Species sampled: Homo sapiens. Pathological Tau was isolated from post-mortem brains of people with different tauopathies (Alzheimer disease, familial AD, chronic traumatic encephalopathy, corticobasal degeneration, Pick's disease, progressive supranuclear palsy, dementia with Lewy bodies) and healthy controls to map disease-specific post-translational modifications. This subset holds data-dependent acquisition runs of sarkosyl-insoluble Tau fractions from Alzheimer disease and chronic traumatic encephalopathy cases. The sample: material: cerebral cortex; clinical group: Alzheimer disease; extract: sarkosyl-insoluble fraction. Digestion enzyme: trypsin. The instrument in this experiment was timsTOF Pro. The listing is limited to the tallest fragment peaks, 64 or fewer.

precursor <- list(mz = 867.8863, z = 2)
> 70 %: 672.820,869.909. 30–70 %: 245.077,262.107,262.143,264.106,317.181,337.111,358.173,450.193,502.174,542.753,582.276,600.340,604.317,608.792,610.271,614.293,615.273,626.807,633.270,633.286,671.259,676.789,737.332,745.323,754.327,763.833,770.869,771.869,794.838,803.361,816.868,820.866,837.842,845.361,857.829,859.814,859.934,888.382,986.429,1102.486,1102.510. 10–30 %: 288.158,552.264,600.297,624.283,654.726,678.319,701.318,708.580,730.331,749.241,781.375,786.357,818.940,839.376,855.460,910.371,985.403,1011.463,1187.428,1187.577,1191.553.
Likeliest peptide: NRDVEMGNSVIEENE
Reliability: moderate
What each peak is:
262.107,y2
633.270,y5
614.293,b5
745.323,b6
1102.486,b10
672.820,b12^2
737.332,b13^2
245.077,y2-17
502.174,y4-18
615.273,y5-18
450.193,b8-17^2
985.403,b9-18
542.753,b10-18^2
358.173,internal GNSV